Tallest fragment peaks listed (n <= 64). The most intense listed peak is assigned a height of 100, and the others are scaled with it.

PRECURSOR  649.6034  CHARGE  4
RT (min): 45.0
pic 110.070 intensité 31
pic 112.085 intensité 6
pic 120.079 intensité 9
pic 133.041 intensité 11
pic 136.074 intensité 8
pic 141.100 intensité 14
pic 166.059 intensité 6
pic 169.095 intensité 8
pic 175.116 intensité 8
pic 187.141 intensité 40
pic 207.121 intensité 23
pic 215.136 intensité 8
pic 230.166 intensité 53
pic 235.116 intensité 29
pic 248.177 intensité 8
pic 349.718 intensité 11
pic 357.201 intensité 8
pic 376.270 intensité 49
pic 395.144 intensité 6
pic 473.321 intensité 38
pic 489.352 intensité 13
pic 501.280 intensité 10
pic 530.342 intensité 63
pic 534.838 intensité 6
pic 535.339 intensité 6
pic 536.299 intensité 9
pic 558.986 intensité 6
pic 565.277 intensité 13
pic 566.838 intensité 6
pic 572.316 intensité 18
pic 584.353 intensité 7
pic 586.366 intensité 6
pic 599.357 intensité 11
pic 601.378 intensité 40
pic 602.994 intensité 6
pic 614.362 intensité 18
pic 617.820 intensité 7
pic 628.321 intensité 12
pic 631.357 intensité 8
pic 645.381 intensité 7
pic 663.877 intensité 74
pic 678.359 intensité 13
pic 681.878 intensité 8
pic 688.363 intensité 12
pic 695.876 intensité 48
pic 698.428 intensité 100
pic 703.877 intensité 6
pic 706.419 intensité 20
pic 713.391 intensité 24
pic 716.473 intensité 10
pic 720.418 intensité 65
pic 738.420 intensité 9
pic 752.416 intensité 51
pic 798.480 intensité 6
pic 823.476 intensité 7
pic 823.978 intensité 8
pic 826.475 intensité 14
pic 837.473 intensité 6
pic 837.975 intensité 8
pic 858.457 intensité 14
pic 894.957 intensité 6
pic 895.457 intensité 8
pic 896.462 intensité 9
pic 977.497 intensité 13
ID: [TMT6plex]-M[Oxidation]TSIPK[TMT6plex]EELPHC[Carbamidomethyl]PAGPK[TMT6plex] [99%]
Mods: a TMT 6/10/11-plex tag on the N-terminus, oxidation on M1, a TMT 6/10/11-plex tag on K6, carbamidomethylation on C12 and a TMT 6/10/11-plex tag on K17
Chemical formula: C106[13C]12H194N25[15N]3O32S2
Precursor mass error: -12.5 ppm
Share of listed intensity explained: 59%
Backbone bonds with an ion: 12 of 16
From protein: E3 ubiquitin-protein ligase MYCBP2 (Mycbp2, Q7TPH6)
Organism: Mus musculus
Neutral mass: 2594.384 Da
Assignments: {"110.070": "immonium H", "133.041": "immonium C(cam)", "141.100": "internal PA-CO", "169.095": "internal PA", "207.121": "internal PH-CO", "230.166": "tag ion", "235.116": "internal PH", "349.718": "y5²⁺", "376.270": "y1", "395.144": "internal PHC[Carbamidomethyl]", "473.321": "y2", "501.280": "b3-CH4SO", "530.342": "y3", "565.277": "b3", "566.838": "b6²⁺", "584.353": "y4-NH3", "601.378": "y4", "614.362": "b4-CH4SO", "631.357": "b7²⁺", "678.359": "b4", "695.876": "b8²⁺", "698.428": "y5", "713.391": "internal PK[TMT6plex]EE", "752.416": "b9²⁺", "826.475": "internal PK[TMT6plex]EEL", "858.457": "y6"}

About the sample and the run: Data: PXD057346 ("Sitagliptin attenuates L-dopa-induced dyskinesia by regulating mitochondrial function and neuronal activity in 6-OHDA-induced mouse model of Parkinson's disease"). Organism(s): Mus musculus. Sample details: run type: fraction series; material: striatum; mixed conditions: vehicle + L-dopa and sitagliptin + L-dopa; fraction: fraction 01. Protease: trypsin. The instrument in this experiment was Orbitrap Exploris 240; ions were fragmented by HCD.